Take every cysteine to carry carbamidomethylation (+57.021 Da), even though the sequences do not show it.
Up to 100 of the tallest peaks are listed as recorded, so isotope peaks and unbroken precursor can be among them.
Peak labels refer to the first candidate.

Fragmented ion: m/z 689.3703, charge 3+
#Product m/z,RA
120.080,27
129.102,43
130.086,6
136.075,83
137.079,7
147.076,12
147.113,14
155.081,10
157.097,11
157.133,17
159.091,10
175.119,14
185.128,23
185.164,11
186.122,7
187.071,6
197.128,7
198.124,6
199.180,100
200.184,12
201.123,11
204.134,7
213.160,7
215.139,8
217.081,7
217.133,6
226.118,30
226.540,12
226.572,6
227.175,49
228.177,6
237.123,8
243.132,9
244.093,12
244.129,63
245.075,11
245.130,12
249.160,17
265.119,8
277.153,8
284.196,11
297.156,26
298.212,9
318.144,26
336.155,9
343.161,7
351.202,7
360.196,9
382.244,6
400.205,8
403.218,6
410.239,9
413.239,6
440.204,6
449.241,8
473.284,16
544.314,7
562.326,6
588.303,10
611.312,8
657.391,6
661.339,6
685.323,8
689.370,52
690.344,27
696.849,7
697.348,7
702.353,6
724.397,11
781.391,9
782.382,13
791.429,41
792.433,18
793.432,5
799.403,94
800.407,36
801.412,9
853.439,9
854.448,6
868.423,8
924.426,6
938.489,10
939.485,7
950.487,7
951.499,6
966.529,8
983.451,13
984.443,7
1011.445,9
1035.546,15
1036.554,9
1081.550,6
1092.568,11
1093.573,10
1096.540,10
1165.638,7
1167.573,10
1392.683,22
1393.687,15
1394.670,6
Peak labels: 136.075 = Imm-Y; 137.079 = Imm-Y M+1; 175.119 = y1; 199.180 = a2; 200.184 = a2 M+1; 227.175 = b2; 228.177 = b2 M+1; 297.156 = int PQA; 298.212 = b3; 318.144 = int AT[-18.0106]Y; 343.161 = y6-NH3 2+; 360.196 = y3; 400.205 = y7 2+; 410.239 = int LPQA; 473.284 = y4; 544.314 = b5; 588.303 = y5; 611.312 = int PQALSN; 657.391 = b6; 685.323 = y6-NH3; 689.370 = prec 3+; 696.849 = y13-NH3 2+; 697.348 = y13-NH3 2+ M+1; 702.353 = y6; 781.391 = y7-H2O; 782.382 = y7-NH3; 799.403 = y7; 800.407 = y7 M+1; 801.412 = y7 M+2; 983.451 = y9-NH3; 1096.540 = y10-NH3; 1167.573 = y11-NH3; 1392.683 = y13-NH3; 1393.687 = y13-NH3 M+1
Proposed peptide: LIAT[-18.0106]YLPQALSNPNDLNAR
Match confidence: 70%
Not ruled out: none in contention
Observed mass: 2065.089 Da

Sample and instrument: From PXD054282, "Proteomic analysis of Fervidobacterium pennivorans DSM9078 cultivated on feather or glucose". Sample origin: Fervidobacterium pennivorans DSM 9078. Conditions of this sample: strain: DSM 9078; genome: CP003260. The proteins were cleaved with trypsin. For these measurements the instrument was Orbitrap Exploris 480.